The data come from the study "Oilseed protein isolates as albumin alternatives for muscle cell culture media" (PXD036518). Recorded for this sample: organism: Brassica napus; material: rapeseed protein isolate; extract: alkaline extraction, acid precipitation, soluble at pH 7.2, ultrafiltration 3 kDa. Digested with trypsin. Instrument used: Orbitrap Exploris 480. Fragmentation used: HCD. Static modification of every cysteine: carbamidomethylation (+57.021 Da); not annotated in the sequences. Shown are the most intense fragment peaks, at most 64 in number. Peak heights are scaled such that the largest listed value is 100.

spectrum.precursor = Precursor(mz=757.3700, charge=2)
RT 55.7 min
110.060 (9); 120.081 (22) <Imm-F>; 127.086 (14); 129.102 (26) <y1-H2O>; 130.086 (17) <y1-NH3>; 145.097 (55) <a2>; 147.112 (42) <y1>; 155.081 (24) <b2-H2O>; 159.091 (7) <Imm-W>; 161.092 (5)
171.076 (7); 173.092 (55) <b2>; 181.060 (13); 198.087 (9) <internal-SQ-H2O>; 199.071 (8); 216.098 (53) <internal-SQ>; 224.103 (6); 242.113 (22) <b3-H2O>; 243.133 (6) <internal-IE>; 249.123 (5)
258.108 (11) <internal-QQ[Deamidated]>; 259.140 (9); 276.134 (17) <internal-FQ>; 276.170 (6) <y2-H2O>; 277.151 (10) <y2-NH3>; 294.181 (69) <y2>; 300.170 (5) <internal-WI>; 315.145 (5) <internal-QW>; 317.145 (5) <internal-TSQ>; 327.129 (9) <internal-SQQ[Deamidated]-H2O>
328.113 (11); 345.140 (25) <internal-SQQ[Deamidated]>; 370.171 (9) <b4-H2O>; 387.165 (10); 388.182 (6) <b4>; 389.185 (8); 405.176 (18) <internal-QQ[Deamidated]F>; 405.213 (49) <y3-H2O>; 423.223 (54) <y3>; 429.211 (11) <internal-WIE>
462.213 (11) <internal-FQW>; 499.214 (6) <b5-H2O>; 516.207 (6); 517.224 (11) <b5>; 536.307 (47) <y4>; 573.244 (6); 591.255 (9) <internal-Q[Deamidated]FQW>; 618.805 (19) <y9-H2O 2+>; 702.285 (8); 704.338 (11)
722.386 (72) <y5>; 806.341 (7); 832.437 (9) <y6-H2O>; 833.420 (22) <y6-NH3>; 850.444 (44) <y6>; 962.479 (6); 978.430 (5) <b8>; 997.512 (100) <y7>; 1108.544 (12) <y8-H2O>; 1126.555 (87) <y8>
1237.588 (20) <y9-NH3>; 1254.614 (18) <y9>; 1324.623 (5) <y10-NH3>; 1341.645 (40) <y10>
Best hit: ATSQQ[Deamidated]FQWIEFK, probability 0.99
Chemical formula: C71H100N16O21
Cleavages seen: 10 of 11
Precursor neutral mass: 1512.725 Da
Order taken from the database: A1-T2